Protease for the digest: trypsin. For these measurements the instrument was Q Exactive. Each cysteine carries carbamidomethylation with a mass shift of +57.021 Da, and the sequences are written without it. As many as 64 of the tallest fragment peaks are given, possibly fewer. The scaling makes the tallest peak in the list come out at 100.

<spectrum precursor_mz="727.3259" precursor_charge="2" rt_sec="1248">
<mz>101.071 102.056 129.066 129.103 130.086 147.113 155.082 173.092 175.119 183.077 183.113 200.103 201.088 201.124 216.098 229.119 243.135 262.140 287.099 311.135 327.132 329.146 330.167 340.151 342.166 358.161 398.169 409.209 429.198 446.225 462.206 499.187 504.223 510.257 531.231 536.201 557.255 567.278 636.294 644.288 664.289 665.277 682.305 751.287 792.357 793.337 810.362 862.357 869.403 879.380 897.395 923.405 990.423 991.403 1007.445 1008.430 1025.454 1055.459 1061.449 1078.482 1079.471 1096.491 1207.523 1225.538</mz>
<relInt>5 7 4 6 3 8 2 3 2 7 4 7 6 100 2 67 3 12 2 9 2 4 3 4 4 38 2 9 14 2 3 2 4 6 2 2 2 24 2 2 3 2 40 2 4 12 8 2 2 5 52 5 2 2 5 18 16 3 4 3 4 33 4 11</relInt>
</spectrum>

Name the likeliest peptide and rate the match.
  DLEAQSQDGTFDK: 0.99

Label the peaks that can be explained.
101.071 -> imm. Q; 102.056 -> imm. E; 129.103 -> y1-H2O; 130.086 -> y1-NH3; 147.113 -> y1; 173.092 -> internal EA-CO; 183.077 -> internal EA-H2O; 200.103 -> internal AQ; 201.088 -> internal EA; 201.124 -> a2; 216.098 -> internal QS; 229.119 -> b2; 243.135 -> internal LE; 262.140 -> y2; 311.135 -> internal EAQ-H2O; 329.146 -> internal EAQ; 330.167 -> a3; 340.151 -> b3-H2O; 358.161 -> b3; 409.209 -> y3; 429.198 -> b4; 504.223 -> y9-H2O++; 510.257 -> y4; 557.255 -> b5; 567.278 -> y5; 644.288 -> b6; 664.289 -> y6-H2O; 665.277 -> y6-NH3; 682.305 -> y6; 792.357 -> y7-H2O; 793.337 -> y7-NH3; 810.362 -> y7; 879.380 -> y8-H2O; 897.395 -> y8; 1007.445 -> y9-H2O; 1008.430 -> y9-NH3; 1025.454 -> y9; 1078.482 -> y10-H2O; 1079.471 -> y10-NH3; 1096.491 -> y10; 1207.523 -> y11-H2O; 1225.538 -> y11